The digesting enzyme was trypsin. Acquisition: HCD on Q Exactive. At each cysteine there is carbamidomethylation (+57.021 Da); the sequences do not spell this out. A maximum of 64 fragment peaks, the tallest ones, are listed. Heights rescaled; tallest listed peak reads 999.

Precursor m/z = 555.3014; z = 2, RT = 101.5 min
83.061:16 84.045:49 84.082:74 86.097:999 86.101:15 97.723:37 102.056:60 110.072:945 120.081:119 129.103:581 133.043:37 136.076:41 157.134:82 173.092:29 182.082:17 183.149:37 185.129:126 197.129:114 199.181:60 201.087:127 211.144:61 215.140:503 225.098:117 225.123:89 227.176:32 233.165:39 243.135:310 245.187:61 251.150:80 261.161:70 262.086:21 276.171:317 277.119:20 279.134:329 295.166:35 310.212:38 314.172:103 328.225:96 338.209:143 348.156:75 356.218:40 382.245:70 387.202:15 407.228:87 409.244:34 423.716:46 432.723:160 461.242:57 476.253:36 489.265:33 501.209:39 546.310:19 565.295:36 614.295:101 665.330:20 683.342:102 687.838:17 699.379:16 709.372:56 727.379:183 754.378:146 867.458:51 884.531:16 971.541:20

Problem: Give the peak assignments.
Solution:
  182.082 y1 +Y
  279.134 y2 +P
  407.228 y3 +K
  683.342 y5 +EF
  754.378 y6 +A
  867.458 y7 +L
  243.135 b2 +EL
  356.218 b3 +L
  665.330 y5-H2O
  225.123 b2-H2O
  338.209 b3-H2O
  409.244 b4-H2O
  102.056 a1
  215.140 a2
  328.225 a3
  157.134 internal LA-CO
  173.092 internal AE-CO
  185.129 internal LA
  199.181 internal LL-CO
  201.087 internal AE
  227.176 internal LL
  276.171 internal FK
  277.119 internal EF
  314.172 internal LAE
  348.156 internal AEF
  461.242 internal LAEF
  476.253 internal AEFK
  84.045 immonium E-H2O
  84.082 immonium K-NH3
  86.097 immonium L/I
  120.081 immonium F
  136.076 immonium Y

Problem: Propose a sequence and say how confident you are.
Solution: {"ELLAEFKPY": 0.99}

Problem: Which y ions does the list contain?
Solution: y1, y2, y3, y5, y6 and y7.

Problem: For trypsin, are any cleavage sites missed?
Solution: No site was missed.